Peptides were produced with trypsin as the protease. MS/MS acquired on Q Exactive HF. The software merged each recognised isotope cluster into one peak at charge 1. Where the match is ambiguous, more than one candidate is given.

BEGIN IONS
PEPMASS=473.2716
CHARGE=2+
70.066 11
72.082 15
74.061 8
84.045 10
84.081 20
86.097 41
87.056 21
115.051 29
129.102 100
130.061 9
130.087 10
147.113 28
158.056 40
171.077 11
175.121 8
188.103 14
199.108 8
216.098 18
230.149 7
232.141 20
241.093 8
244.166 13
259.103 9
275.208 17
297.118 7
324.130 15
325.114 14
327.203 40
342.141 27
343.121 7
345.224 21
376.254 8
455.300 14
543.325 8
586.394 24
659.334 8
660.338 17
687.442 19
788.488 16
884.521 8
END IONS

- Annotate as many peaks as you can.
  70.066: imm(P), 74.061: imm(T), 84.081: imm(K-NH3), 86.097: imm(L/I), 87.056: imm(N), 129.102: y1-H2O, 130.061: a1, 130.087: y1-NH3, 147.113: y1, 158.056: b1, 241.093: b2-H2O, 259.103: b2, 275.208: y2, 327.203: int(PTK), 342.141: b3-H2O, 343.121: b3-NH3, 376.254: y3, 455.300: y4-H2O, 586.394: y5, 687.442: y6, 788.488: y7

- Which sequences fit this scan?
  (carb)-NTTIPTKK, probability 90%

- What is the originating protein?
  Import motor subunit, mitochondrial (SSC1, P0CS90), residues 438 to 445.